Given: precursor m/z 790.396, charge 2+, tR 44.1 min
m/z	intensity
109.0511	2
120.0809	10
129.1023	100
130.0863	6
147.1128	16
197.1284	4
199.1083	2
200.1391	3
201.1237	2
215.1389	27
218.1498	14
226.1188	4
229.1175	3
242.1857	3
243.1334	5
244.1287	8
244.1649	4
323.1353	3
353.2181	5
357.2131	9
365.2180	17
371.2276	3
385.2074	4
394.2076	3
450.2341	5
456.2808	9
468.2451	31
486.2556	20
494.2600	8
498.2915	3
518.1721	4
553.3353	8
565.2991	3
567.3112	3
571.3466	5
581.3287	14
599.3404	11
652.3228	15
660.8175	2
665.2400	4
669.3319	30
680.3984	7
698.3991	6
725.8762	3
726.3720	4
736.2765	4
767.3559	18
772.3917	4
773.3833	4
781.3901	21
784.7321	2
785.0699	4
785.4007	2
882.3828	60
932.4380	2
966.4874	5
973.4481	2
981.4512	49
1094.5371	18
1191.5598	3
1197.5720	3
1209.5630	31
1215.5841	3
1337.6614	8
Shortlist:
  EIKDIVN[+0.9840]DSAEFAK (prob. 99%)
Modifications: deamidation on N7
Calculated mass: 1578.7777 Da
Matched intensity: 85%
Bonds covered: 12 of 13
Source protein: Pyruvate dehydrogenase E1 component subunit alpha (pdhA, A1B8W4)
Position in protein: 302-315
Measured neutral mass: 1578.777 Da
Interpreted peaks:
y1-H2O 129.1023
y8 882.3828
y9 981.4512
b4-H2O 468.2451
y11 1209.5630
y12^2+ 669.3319
a2 215.1389
prec-H2O^2+ 781.3901
b4 486.2556
y7 767.3559
y10 1094.5371
y3 365.2180
y1 147.1128
y2 218.1498
b5-H2O 581.3287
b5 599.3404
immonium F 120.0809
int. KDIV 456.2808
int. IKD 357.2131
y4 494.2600
int. KD 244.1287
y12 1337.6614
b6-H2O 680.3984
y1-NH3 130.0863
b3-H2O 353.2181
b2 243.1334
a5 571.3466
y13^2+ M+1 726.3720
y13^2+ 725.8762
y11-H2O 1191.5598
y2-H2O 200.1391
y5 565.2991
b3 371.2276
int. IK 242.1857
b11 1215.5841
b11-H2O 1197.5720
int. DI 229.1175
y2-NH3 201.1237
y12-NH3^2+ 660.8175

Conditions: Sample organism: Paracoccus denitrificans SD1. The digesting enzyme was trypsin. Instrument: Orbitrap Exploris 480 (fragmentation by HCD).